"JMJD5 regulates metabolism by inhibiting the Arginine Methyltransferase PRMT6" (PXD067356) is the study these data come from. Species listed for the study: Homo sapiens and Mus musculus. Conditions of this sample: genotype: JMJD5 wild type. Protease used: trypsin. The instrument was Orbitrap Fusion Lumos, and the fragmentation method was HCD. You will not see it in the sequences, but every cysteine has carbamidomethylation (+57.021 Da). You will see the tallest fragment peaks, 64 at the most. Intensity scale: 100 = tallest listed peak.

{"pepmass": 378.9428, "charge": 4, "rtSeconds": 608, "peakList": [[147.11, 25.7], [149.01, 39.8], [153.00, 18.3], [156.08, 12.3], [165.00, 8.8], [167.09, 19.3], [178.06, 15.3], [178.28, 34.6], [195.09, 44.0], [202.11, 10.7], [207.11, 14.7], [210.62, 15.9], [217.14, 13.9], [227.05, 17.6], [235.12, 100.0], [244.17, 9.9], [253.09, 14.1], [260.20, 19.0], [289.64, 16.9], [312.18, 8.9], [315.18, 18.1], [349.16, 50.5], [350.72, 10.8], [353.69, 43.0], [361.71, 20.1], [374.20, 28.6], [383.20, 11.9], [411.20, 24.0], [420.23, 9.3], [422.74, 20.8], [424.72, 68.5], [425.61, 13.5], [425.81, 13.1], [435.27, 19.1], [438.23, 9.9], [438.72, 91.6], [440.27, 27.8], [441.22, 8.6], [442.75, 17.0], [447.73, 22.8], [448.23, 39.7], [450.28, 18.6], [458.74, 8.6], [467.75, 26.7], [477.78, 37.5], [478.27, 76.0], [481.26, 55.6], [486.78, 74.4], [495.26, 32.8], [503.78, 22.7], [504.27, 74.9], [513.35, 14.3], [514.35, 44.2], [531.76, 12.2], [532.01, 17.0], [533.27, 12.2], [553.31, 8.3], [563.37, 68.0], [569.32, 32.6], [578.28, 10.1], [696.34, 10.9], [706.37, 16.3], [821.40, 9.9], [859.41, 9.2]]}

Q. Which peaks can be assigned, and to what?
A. 235.12 is b(2), 349.16 is b(3), 353.69 is y(5)^2+, 448.23 is b(4), 569.32 is y(4), 440.27 is y(3), 467.75 is y(7)^2+, 147.11 is y(1), 411.20 is y(6)^2+, 706.37 is y(5), 533.27 is y(8)^2+, 821.40 is y(6), 420.23 is a(4), 458.74 is y(7)-H2O^2+

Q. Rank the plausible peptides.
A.
#1 PHNVMIDHEHRK: 0.99

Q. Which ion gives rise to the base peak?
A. m/z 235.12 is identified as b(2), representing the first 2 residues (PH), charge 1+.

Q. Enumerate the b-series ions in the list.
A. b2, b3 and b4.

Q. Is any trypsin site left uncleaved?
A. Cleavage did not occur after R11; the total is 1.